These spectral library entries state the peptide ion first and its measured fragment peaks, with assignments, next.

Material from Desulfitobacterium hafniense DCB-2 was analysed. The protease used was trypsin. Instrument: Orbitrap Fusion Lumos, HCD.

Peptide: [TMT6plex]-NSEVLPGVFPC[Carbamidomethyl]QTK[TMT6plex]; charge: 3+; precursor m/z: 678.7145
[104.072,6]
[115.088,14]
[116.072,8]
[120.082,47] (imm. F)
[122.082,41]
[133.044,5] (imm. C(cam))
[135.555,4]
[136.077,7]
[145.900,4]
[154.879,4]
[154.956,4]
[155.083,35] (internal-PG)
[155.285,4]
[157.901,5]
[158.094,6]
[172.111,5]
[175.121,6]
[178.250,33]
[178.257,11]
[179.702,4]
[186.125,5]
[188.161,5]
[194.130,10]
[194.733,4]
[207.781,4]
[209.080,5]
[209.205,4]
[209.829,4]
[222.126,8]
[226.157,18]
[230.098,20] (internal-PC[Carbamidomethyl]-CO)
[230.172,95] (whole tag)
[237.050,6]
[237.137,8]
[254.152,23] (internal-PGV)
[258.093,20] (internal-PC[Carbamidomethyl])
[265.132,10]
[300.158,7]
[315.262,9]
[343.258,14]
[344.216,9] (b1)
[373.226,6]
[376.280,67] (y1)
[383.214,13] (y4++)
[386.153,6] (internal-PC[Carbamidomethyl]Q)
[423.227,9] (y5-NH3++)
[431.250,7] (b2)
[431.740,16] (y5++)
[437.993,5]
[442.328,8]
[447.317,25]
[452.239,8]
[459.316,7] (y2-H2O)
[471.997,5]
[477.328,42] (y2)
[487.312,5]
[490.324,11]
[490.891,5]
[493.264,5]
[513.365,9]
[520.388,5]
[532.298,9] (a3)
[560.293,80] (b3)
[560.403,15]
[564.361,18]
[587.341,8]
[587.376,5] (y3-H2O)
[588.362,10] (y3-NH3)
[604.269,5]
[604.371,6]
[605.355,9]
[605.388,31] (y3)
[610.383,7]
[610.419,5]
[615.334,5]
[627.116,6]
[631.366,6] (a4)
[632.367,7]
[648.935,5]
[659.362,100] (b4)
[662.363,6]
[673.487,14]
[699.433,6]
[744.453,10] (a5)
[765.419,30] (y4)
[772.447,96] (b5)
[801.470,6]
[853.489,7]
[862.474,65] (y5)
[908.519,6] (b7-H2O)
[926.522,34] (b7)
[972.635,13]
[997.596,6] (a8)
[1025.594,13] (b8)
[1089.568,8]
[1193.755,22]
[1198.695,9]
[1199.682,18]
[1201.691,9]
[1236.762,9]
How sure: firm